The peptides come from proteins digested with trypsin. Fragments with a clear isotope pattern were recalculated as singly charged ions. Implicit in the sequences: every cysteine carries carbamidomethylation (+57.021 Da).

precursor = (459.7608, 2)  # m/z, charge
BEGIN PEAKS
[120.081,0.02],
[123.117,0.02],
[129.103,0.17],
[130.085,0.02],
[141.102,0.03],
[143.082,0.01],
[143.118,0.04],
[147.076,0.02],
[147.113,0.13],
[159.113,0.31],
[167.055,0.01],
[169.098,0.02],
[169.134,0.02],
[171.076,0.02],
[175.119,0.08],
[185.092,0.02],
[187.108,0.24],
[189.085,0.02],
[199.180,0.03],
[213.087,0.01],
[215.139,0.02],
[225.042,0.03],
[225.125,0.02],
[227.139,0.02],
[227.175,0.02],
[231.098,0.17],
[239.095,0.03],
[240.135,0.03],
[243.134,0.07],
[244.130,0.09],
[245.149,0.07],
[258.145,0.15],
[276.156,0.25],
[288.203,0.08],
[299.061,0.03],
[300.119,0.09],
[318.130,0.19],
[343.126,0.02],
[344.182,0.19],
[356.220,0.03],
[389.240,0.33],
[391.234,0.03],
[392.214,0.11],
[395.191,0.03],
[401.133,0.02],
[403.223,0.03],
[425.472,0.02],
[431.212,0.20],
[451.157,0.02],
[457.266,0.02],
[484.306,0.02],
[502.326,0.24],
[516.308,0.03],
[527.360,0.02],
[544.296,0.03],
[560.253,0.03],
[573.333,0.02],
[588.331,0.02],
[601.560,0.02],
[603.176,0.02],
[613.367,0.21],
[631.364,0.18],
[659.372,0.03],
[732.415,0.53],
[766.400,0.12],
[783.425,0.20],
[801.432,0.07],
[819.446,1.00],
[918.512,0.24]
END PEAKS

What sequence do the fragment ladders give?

Precursor neutral mass is 917.507 Da (m/z 459.7608, charge state 2+).

y-ion ladder, read starting at the C-terminus, from H2O plus a proton (19.018):
y1 147.113: +128.095 = K
y2 276.156: +129.043 = E
y3 389.240: +113.084 = L/I
y4 502.326: +113.086 = L/I
y5 631.364: +129.038 = E
y6 732.415: +101.051 = T
y7 819.446: +87.031 = S
From the final y ion to the whole peptide (MH+): 99.07 = V

Peptide: VSTEIIEK | calculated mass: 917.507 Da. These steps cannot tell L from I.

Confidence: almost certain
Annotated peaks: 129.10 y1-H2O, 130.09 y1-NH3, 147.11 y1, 159.11 a2, 169.10 b2-H2O, 171.08 int(ST-H2O), 187.11 b2, 189.09 int(ST), 199.18 int(II-CO), 213.09 int(TE-H2O), 215.14 int(EI-CO), 225.13 int(EI-H2O), 227.18 int(II), 231.10 int(TE), 243.13 int(EI), 258.15 y2-H2O, 276.16 y2, 300.12 int(STE-H2O), 318.13 int(STE), 344.18 int(TEI), 356.22 int(EII), 389.24 y3, 431.21 int(STEI), 457.27 int(TEII), 502.33 y4, 631.36 y5, 732.42 y6, 801.43 y7-H2O, 819.45 y7, 918.51 precursor